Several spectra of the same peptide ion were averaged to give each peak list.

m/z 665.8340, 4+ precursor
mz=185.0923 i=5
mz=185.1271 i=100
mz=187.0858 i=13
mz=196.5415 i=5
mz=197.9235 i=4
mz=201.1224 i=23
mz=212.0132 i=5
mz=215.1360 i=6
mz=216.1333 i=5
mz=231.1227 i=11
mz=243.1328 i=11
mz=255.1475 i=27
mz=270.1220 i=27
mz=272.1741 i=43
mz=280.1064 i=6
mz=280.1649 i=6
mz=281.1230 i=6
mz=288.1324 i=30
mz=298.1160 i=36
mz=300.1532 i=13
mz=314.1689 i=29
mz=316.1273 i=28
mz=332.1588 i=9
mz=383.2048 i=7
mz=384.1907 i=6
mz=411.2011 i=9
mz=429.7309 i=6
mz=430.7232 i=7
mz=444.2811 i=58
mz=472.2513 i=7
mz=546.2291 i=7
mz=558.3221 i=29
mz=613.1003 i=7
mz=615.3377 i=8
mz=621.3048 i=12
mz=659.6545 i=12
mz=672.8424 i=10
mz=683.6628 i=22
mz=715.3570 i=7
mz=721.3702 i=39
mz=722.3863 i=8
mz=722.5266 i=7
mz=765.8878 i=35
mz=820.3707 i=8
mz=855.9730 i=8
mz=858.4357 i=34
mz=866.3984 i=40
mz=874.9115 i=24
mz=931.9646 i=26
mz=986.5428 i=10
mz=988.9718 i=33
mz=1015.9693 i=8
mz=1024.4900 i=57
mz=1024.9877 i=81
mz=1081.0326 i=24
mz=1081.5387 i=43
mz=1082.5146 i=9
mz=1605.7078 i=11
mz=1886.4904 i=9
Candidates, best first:
#1 ALEWLADIWW(+15.99)DDK(+15.99)KHYNPSLK, about even
#2 ALEWLADIW(+15.99)WDDK(+15.99)KHYNPSLK, about even
Assigned peaks under the best match:
mz=185.0923 i=5 annotation=PS internal
mz=185.1271 i=100 annotation=b2+
mz=187.0858 i=13 annotation=?
mz=196.5415 i=5 annotation=?
mz=197.9235 i=4 annotation=?
mz=201.1224 i=23 annotation=SL internal
mz=212.0132 i=5 annotation=?
mz=215.1360 i=6 annotation=LE-CO internal
mz=216.1333 i=5 annotation=?
mz=231.1227 i=11 annotation=?
mz=243.1328 i=11 annotation=LE internal
mz=255.1475 i=27 annotation=?
mz=270.1220 i=27 annotation=?
mz=272.1741 i=43 annotation=?
mz=280.1064 i=6 annotation=?
mz=280.1649 i=6 annotation=?
mz=281.1230 i=6 annotation=?
mz=288.1324 i=30 annotation=EW-CO internal
mz=298.1160 i=36 annotation=EW-H2O internal
mz=300.1532 i=13 annotation=LAD internal
mz=314.1689 i=29 annotation=b3+
mz=316.1273 i=28 annotation=EW internal
mz=332.1588 i=9 annotation=?
mz=383.2048 i=7 annotation=?
mz=384.1907 i=6 annotation=?
mz=411.2011 i=9 annotation=?
mz=429.7309 i=6 annotation=y7++
mz=430.7232 i=7 annotation=?
mz=444.2811 i=58 annotation=y4+
mz=472.2513 i=7 annotation=?
mz=546.2291 i=7 annotation=?
mz=558.3221 i=29 annotation=y5+
mz=613.1003 i=7 annotation=?
mz=615.3377 i=8 annotation=?
mz=621.3048 i=12 annotation=y14+++
mz=659.6545 i=12 annotation=y15+++
mz=672.8424 i=10 annotation=?
mz=683.6628 i=22 annotation=?
mz=715.3570 i=7 annotation=?
mz=721.3702 i=39 annotation=y6+
mz=722.3863 i=8 annotation=?
mz=722.5266 i=7 annotation=?
mz=765.8878 i=35 annotation=?
mz=820.3707 i=8 annotation=?
mz=855.9730 i=8 annotation=?
mz=858.4357 i=34 annotation=y7+
mz=866.3984 i=40 annotation=y13-NH3++
mz=874.9115 i=24 annotation=y13++
mz=931.9646 i=26 annotation=?
mz=986.5428 i=10 annotation=y8+
mz=988.9718 i=33 annotation=y15++
mz=1015.9693 i=8 annotation=y16-NH3++
mz=1024.4900 i=57 annotation=y16++
mz=1024.9877 i=81 annotation=y16++ 13C
mz=1081.0326 i=24 annotation=y17++
mz=1081.5387 i=43 annotation=y17++ 13C
mz=1082.5146 i=9 annotation=?
mz=1605.7078 i=11 annotation=?
mz=1886.4904 i=9 annotation=?

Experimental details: The experiment used HCD for fragmentation.